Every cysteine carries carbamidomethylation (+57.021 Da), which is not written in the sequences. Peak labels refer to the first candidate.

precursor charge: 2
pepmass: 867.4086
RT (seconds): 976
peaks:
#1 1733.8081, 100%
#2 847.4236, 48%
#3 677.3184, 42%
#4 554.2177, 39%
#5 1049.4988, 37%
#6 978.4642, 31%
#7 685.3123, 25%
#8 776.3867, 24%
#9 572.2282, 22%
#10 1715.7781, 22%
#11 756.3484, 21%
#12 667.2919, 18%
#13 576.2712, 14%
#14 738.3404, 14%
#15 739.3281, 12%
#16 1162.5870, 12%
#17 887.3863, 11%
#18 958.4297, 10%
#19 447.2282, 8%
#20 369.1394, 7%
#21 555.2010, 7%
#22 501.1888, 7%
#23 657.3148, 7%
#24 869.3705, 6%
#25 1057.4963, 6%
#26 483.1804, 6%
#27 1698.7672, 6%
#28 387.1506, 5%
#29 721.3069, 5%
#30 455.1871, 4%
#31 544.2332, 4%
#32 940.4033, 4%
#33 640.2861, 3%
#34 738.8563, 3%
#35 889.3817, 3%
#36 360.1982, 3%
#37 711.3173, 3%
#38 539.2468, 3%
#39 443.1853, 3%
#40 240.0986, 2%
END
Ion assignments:
- 240.10: b2-H2O
- 360.20: y3
- 369.14: b3-H2O
- 387.15: b3
- 443.19: internal-QENA
- 447.23: y4
- 483.18: b4-H2O
- 501.19: b4
- 544.23: a5
- 554.22: b5-H2O
- 555.20: b5-NH3
- 572.23: b5
- 576.27: y5
- 657.31: a6
- 677.32: y6
- 685.31: b6
- 738.34: b7-H2O
- 738.86: y14^2
- 739.33: b7-NH3
- 756.35: b7
- 776.39: y7
- 847.42: y8
- 869.37: b8-H2O
- 887.39: b8
- 958.43: b9
- 978.46: y9
- 1049.50: y10
- 1057.50: b10
- 1162.59: y11
- 1733.81: precursor
Proposed peptide: EQENALAMAVTESNAR
Match probability: 0.99
Modifications: none
Formula: C69H116N22O28S
Theoretical neutral mass: 1732.8050 Da
Precursor error: -1.4 ppm
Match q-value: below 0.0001
From protein: non-specific protein-tyrosine kinase (Amuc_2078, B2UPB6)
Residues: 469-484
Protein's organism: Akkermansia muciniphila
Order not shown by the fragments: E1-Q2, N14-R16

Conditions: The material is from Akkermansia muciniphila ATCC BAA-835. The study asks how glycans shape growth and protein expression of Akkermansia muciniphila, Bifidobacterium breve and Bifidobacterium longum in monoculture and pairwise co-culture. Cultures were grown anaerobically for 24 h in BHI base medium alone or with glucose + N-acetylglucosamine, mucin or arabinoxylan, with three biological replicates each, and analysed by label-free proteomics. Digestion enzyme: trypsin. Recorded on timsTOF Pro.